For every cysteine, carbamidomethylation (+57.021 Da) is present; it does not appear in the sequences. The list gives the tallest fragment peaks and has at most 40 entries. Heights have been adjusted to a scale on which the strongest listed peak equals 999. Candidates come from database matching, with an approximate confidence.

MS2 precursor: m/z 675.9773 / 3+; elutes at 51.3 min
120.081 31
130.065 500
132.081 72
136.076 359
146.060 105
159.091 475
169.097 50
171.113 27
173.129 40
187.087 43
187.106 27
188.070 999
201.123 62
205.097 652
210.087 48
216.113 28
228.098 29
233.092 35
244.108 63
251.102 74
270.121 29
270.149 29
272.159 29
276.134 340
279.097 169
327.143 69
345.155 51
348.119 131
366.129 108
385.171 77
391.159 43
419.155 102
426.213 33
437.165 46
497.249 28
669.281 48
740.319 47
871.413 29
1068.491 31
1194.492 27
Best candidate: YDSAPATDGSGTALGWTVAW
Est. probability: 90%
Lower-ranked matches: nothing close
Modified residues: none
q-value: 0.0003
Protein: Streptavidin (P22629)
Residues: 84-103
Measured neutral mass: 2024.910 Da
Termini: one end was not made by the enzyme
Residues the ladder does not order: Y1-D2, P5-A13, L14-V18
Assigned peaks:
* 205.10 = y1
* 276.13 = y2
* 279.10 = b2
* 366.13 = b3
* 437.17 = b4
* 1194.49 = b13
* 187.09 = y1-H2O
* 348.12 = b3-H2O
* 419.16 = b4-H2O
* 251.10 = a2
* 169.10 = internal AP
* 171.11 = internal LG
* 173.13 = internal TV-CO
* 201.12 = internal TV
* 216.11 = internal GW-CO
* 244.11 = internal GW
* 272.16 = internal TVA
* 327.14 = internal GWT-H2O
* 345.16 = internal GWT
* 385.17 = internal PATD
* 136.08 = Y immonium
* 159.09 = W immonium

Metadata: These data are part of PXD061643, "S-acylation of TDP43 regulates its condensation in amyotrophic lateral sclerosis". The material is from Homo sapiens. Experimental condition: strain: SH-SY5Y; material: cells; genotype: TurboID-TDP43 wild type; extract: streptavidin pull-down. Cleaved with trypsin. The instrument in this experiment was Q Exactive; ions were fragmented by HCD.